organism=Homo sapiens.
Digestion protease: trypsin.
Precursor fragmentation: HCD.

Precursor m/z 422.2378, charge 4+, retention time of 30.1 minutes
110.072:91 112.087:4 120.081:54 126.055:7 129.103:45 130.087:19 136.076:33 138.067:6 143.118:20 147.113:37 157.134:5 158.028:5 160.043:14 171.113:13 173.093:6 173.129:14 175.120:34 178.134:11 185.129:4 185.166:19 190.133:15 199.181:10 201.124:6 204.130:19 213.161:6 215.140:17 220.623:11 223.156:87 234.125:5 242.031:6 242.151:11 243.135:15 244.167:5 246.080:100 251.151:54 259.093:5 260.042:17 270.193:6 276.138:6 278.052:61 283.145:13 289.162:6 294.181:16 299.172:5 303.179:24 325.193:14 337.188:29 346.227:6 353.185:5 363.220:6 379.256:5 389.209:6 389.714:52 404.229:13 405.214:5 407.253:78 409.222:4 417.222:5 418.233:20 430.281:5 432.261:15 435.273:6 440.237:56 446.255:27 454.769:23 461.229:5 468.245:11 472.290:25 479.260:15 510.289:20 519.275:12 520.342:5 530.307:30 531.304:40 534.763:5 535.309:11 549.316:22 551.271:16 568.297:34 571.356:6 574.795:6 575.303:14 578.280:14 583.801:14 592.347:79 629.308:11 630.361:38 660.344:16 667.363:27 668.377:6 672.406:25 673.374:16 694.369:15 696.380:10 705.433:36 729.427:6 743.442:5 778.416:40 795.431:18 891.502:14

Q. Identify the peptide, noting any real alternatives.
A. RIHLEEIQVQHQR 0.99

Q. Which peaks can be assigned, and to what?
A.
110.072 → immonium H
112.087 → immonium R-NH3
175.120 → y(1)
204.130 → b(3)++
220.623 → y(3)++
270.193 → b(2)
276.138 → y(4)-NH3++
303.179 → y(2)
325.193 → b(5)++
379.256 → a(3)
389.714 → b(6)++
407.253 → b(3)
440.237 → y(3)
446.255 → b(7)++
510.289 → b(8)++
519.275 → y(8)++
520.342 → b(4)
551.271 → y(4)-NH3
568.297 → y(4)
574.795 → y(9)-H2O++
583.801 → y(9)++
667.363 → y(5)
778.416 → b(6)
795.431 → y(6)
891.502 → b(7)

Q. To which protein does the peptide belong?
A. Coiled-coil domain-containing protein 77 (CCDC77, Q9BR77), residues 251 to 263.

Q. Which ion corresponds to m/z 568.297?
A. Peak at m/z 568.297, assigned y(4): the last 4 residues (QHQR), charge 1+.

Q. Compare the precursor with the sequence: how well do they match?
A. From the calculated m/z, 422.2353, an error of +5.9 ppm follows.

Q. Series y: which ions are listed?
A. y1, y2, y3, y4, y5, y6, y8 and y9.